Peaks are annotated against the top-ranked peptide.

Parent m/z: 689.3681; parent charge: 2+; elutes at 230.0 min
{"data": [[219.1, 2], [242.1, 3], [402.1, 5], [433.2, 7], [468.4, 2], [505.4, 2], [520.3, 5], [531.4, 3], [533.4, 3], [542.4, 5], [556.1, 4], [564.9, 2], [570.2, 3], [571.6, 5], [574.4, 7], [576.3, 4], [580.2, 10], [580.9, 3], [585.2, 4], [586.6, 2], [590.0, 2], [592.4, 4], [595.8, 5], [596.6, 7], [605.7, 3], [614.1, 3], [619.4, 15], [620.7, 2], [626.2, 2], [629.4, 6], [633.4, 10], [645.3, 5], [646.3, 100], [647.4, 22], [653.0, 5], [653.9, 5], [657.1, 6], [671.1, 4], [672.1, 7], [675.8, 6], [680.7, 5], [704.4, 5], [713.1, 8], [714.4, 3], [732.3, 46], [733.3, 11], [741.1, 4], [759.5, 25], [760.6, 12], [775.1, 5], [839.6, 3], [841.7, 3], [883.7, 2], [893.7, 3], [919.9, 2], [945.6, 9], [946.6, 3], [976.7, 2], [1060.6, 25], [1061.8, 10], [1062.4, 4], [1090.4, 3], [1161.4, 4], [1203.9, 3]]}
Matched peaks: [(646.3, "y5"), (759.5, "y6 +L"), (945.6, "y7 +W"), (1060.6, "y8 +D"), (580.2, "y9++ +V"), (219.1, "b2 +FA"), (433.2, "b4 +VD"), (619.4, "b5 +W"), (732.3, "b6 +L"), (531.4, "y4-H2O"), (629.4, "y5-NH3"), (714.4, "b6-H2O"), (704.4, "a6"), (647.4, "y5 isotope"), (733.3, "b6 isotope"), (760.6, "y6 isotope"), (946.6, "y7 isotope"), (1061.8, "y8 isotope")]
Candidate: FAVDWLPFLNR - 99%
PTMs: none
Mass error: -1.8 ppm
Intensity explained: 62%
Bonds covered: 5 of 10
Measured neutral mass: 1376.722 Da

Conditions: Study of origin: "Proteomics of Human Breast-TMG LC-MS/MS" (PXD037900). Experimental condition: organism: Homo sapiens; material: decellularized breast tissue extracellular matrix; method: nanoLC-MS/MS, LTQ-Orbitrap Elite. The digesting enzyme was trypsin. MS/MS fragmentation: CID. Fragments were measured at unit resolution, so match them within 0.5 m/z.